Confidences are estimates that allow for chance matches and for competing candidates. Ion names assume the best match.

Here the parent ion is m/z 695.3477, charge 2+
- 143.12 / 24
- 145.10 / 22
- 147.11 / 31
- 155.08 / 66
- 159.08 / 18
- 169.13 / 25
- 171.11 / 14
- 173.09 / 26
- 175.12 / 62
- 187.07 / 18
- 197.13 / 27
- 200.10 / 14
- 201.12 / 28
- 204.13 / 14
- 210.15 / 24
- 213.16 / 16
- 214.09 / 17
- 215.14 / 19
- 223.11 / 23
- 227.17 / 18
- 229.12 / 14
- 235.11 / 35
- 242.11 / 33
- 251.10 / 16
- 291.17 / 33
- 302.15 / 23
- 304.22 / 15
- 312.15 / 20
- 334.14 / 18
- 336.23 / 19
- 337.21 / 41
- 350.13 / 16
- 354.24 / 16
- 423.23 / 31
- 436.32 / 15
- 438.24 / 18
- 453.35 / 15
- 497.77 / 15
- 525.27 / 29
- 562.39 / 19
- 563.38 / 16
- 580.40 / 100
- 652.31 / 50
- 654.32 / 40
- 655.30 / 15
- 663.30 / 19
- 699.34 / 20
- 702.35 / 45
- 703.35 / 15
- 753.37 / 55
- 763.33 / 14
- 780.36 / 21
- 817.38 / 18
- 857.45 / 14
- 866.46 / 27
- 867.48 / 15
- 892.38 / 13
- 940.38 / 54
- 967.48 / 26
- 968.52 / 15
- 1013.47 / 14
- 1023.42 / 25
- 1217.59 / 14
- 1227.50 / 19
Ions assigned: 145.10 (a2) | 147.11 (y1) | 155.08 (b2-H2O) | 173.09 (b2) | 204.13 (y2) | 242.11 (b3-H2O) | 291.17 (y3) | 438.24 (y4) | 525.27 (y5) | 654.32 (y6) | 753.37 (y7) | 866.46 (y8) | 1217.59 (y11)
First choice: ATSYTLVESFSGK [99%]
Mods: none; Molecular formula: C62H96N14O22; Cleavages seen: 9 of 12; From protein: Leukemia inhibitory factor receptor (LIFR, P42702); Protein's organism: Homo sapiens; Observed mass: 1388.681 Da; Order not fixed by the main ion series: A1-T2, S3-T5

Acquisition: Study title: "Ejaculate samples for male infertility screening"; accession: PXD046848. The sample comes from Homo sapiens. Sample conditions: material: whole ejaculate; clinical group: healthy normozoospermic fertile. Enzymatic digestion was performed using trypsin. Analysis was carried out on Q Exactive HF.